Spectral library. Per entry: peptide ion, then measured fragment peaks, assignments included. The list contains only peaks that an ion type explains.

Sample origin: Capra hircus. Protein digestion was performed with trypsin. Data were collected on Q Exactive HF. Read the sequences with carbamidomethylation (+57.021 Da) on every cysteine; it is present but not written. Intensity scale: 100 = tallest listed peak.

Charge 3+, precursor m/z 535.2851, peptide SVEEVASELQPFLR
120.081	50	imm. F
159.113	39	a2
175.119	23	y1
187.108	15	b2
266.666	14	y4^2+
288.203	7	y2
340.150	8	internal-VEE-H2O
358.161	8	internal-VEE
435.272	9	y3
445.192	6	b4
532.324	100	y4
544.262	6	b5
660.383	15	y5
773.467	7	y6
989.541	6	y8
Conf.: secure

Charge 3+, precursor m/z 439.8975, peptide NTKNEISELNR
102.055	25	imm. E
158.092	11	y1-NH3
175.119	40	y1
289.161	15	y2
402.246	41	y3
531.289	19	y4
587.279	34	b5
618.320	100	y5
714.378	10	y6-NH3
Conf.: secure

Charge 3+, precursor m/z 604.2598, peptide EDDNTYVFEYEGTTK
129.102	44	y1-H2O
136.076	100	imm. Y
147.113	25	y1
230.077	9	internal-DN
247.107	8	internal-TY-H2O
248.160	10	y2
249.123	14	internal-FE-CO
265.118	10	internal-TY
275.102	5	internal-EY-H2O
277.118	14	internal-FE
293.113	9	internal-EY
313.114	5	internal-DNT-H2O
331.125	6	internal-DNT
349.208	5	y3
388.219	6	y4-H2O
406.229	22	y4
517.263	5	y5-H2O
535.272	16	y5
557.184	20	b5-H2O
575.193	9	b5
698.335	29	y6
720.247	6	b6-H2O
809.368	7	y7-H2O
827.377	20	y7
974.445	27	y8
1073.515	8	y9
Conf.: secure

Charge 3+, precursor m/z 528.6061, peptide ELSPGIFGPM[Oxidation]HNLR
110.072	18	imm. H
120.081	100	imm. F
127.087	15	internal-PG-CO
155.081	45	internal-PG
173.128	16	internal-LS-CO
175.119	37	y1
185.092	14	internal-SP
201.123	26	internal-LS
215.139	93	a2
225.123	18	b2-H2O
242.113	24	internal-SPG
243.134	27	b2
268.165	21	internal-PGI
288.203	12	y2
312.155	17	b3-H2O
388.712	16	y7-CH4SO^2+
392.200	19	y6^2+
418.885	32	y11^3+
420.711	34	y7^2+
462.246	14	y8-CH4SO^2+
494.245	38	y8^2+
539.306	14	y4
579.297	17	y10^2+
627.823	18	y11^2+
719.397	12	y6-CH4SO
776.417	17	y7-CH4SO
840.416	22	y7
923.484	22	y8-CH4SO
987.482	17	y8
Conf.: secure

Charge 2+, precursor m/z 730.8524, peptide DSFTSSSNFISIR
120.081	100	imm. F
173.128	8	internal-IS-CO
175.119	21	y1
201.123	9	internal-IS
221.128	5	internal-FT-CO
249.123	5	internal-FT
288.203	3	y2
332.124	9	b3-H2O
350.134	3	b3
375.235	11	y3
433.170	3	b4-H2O
488.319	4	y4
635.387	3	y5
749.431	4	y6
836.461	9	y7
923.494	15	y8
1010.526	24	y9
1111.575	13	y10
Conf.: secure